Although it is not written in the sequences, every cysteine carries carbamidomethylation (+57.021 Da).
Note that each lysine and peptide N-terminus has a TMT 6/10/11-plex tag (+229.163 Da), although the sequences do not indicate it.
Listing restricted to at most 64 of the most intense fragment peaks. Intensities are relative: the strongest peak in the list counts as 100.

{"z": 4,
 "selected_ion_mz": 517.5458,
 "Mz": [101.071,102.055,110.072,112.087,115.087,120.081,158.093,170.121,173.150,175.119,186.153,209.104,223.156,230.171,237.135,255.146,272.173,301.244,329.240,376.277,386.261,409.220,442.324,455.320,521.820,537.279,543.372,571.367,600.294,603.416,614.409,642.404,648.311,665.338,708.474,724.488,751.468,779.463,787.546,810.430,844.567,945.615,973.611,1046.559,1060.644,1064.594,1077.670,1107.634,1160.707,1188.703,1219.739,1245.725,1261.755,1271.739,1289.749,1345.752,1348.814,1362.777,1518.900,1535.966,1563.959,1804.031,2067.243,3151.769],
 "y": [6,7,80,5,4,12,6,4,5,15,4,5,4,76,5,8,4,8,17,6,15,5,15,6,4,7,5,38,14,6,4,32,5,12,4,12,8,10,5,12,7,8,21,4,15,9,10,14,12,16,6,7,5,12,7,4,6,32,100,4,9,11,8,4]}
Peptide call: SKLGESQTLQQFSR (prob. 0.99)
Theoretical neutral mass: 2066.1526 Da
Precursor mass error: +0.7 ppm
Share of listed intensity explained: 32%
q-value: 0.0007
Source protein: Spectrin alpha chain, non-erythrocytic 1 (SPTAN1, Q13813)
Residues: 1545-1558
Measured neutral mass: 2066.154 Da
Residues whose order the peaks leave open: S1-L3, F12-S13
Fragment assignments:
175.119 → y1 +R
409.220 → y3 +FS
537.279 → y4 +Q
665.338 → y5 +Q
787.546 → b3 +SKL
844.567 → b4 +G
973.611 → b5 +E
1060.644 → b6 +S
1188.703 → b7 +Q
1289.749 → b8 +T
158.093 → y1-NH3
648.311 → y5-NH3
521.820 → b6-H2O²⁺
1271.739 → b8-H2O
945.615 → a5
1160.707 → a7
1261.755 → a8
101.071 → imm. Q
102.055 → imm. E
112.087 → imm. R-NH3
120.081 → imm. F
230.171 → cleaved tag

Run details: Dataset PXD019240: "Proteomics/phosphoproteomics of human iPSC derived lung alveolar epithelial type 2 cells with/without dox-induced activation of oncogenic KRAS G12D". This sample is of Homo sapiens origin. The sample: strain: iPSC line with NKX2-1 GFP and SFTPC tdTomato reporters; material: iPSC-derived alveolar epithelial type 2 cells; genotype: doxycycline-inducible KRAS G12D in AAVS1; extract: whole proteome; tmt mix: doxycycline vs vehicle. Enzyme: trypsin. The instrument used was Q Exactive HF-X. Peaks come from MaxQuant's processed lists, in which most multiply charged fragments are given as 1+.